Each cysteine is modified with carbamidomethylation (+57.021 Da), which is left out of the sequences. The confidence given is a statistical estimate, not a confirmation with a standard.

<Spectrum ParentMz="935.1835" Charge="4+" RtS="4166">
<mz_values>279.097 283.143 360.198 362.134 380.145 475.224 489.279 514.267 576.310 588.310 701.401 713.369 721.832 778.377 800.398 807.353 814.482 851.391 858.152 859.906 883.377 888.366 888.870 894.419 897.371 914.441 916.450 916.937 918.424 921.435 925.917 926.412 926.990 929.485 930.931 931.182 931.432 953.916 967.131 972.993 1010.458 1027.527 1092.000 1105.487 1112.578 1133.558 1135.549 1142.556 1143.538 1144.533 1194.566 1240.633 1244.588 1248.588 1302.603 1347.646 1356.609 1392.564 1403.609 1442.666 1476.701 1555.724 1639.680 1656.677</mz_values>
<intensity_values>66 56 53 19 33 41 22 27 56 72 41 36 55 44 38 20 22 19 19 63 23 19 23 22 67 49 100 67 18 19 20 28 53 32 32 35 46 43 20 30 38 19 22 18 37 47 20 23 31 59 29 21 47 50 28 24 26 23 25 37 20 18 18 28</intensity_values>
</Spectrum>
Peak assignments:
489.279 → y5
576.310 → y6 +S
713.369 → y7 +H
800.398 → y8 +S
914.441 → y9 +N
1027.527 → y10 +L
514.267 → y10(2+)
1142.556 → y11 +D
1442.666 → y14 +GNE
721.832 → y14(2+)
778.377 → y15(2+) +I
859.906 → y16(2+) +Y
916.450 → y17(2+) +I
972.993 → y18(2+) +I
921.435 → y25(3+)
967.131 → y26(3+) +H
894.419 → y32(4+)
1392.564 → b12
1656.677 → b14 +YT
897.371 → b15(2+) +H
953.916 → b16(2+) +I
1010.458 → b17(2+) +I
1092.000 → b18(2+) +Y
851.391 → y16-NH3(2+)
888.366 → b15-H2O(2+)
888.870 → b15-NH3(2+)
283.143 → a2
930.931 → p-NH3(4+)
279.097 → internal-DY
362.134 → internal-DYT-H2O
380.145 → internal-DYT
931.182 → p-NH3(4+) M+1
931.432 → p-NH3(4+) M+2
Best hit: YFNDADLHETADYTHIIYIGNEDLNSHSAATAR (near certain)
Modified residues: none
Formula: C163H237N45O57
Error: +0.5 ppm
Matched intensity: 54%
Protein: Uncharacterized protein (Esi_0103_0021, D8LCE7)
Position in protein: 159-191
Taxon: Ectocarpus siliculosus

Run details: The biological source of the sample is Ectocarpus siliculosus. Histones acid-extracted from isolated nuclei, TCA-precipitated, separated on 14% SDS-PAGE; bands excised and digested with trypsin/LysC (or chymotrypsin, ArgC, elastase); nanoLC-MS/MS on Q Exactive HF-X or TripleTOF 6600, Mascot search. Experimental condition: strain: Ec32; material: histones from isolated nuclei; extract: acid-extracted histones, SDS-PAGE gel band, protease digest. Cleavage enzyme: trypsin. Data were collected with HCD fragmentation on Q Exactive HF-X.